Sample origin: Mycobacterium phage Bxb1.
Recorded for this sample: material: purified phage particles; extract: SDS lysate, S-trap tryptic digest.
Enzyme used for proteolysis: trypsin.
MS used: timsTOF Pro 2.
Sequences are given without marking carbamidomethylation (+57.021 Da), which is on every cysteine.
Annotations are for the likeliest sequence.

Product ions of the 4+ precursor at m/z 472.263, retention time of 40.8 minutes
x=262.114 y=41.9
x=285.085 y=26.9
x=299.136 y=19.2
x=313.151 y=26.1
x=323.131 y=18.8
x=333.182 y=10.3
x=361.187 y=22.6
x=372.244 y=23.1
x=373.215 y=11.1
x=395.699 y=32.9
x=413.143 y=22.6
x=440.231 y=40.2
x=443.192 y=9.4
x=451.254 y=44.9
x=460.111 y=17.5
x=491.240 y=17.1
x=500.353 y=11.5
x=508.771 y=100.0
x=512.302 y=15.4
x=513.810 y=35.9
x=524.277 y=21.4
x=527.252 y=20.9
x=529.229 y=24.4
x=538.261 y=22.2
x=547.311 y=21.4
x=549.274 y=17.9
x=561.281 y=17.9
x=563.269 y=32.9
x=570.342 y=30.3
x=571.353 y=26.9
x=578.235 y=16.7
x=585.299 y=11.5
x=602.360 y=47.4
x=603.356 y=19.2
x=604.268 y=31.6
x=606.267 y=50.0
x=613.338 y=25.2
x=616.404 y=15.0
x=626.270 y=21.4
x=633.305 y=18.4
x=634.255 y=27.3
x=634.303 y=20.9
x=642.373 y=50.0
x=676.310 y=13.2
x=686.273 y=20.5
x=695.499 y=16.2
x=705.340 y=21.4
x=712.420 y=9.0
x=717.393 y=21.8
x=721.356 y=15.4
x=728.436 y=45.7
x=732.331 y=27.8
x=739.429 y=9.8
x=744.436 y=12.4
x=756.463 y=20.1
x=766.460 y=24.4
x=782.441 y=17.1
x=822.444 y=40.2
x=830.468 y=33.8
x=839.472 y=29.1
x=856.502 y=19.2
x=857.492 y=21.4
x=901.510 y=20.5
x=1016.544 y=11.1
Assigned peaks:
y4: 500.353
y6: 728.436
y7: 856.502
y9++: 513.810
y10++: 570.342
b3: 262.114
b6: 634.255
y7-NH3: 839.472
a6: 606.267
Match: GGFAWDILGIQNNKKPK (confidence 90%)
Modifications: none
Monoisotopic mass: 1885.0210 Da
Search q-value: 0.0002
Observed mass: 1885.023 Da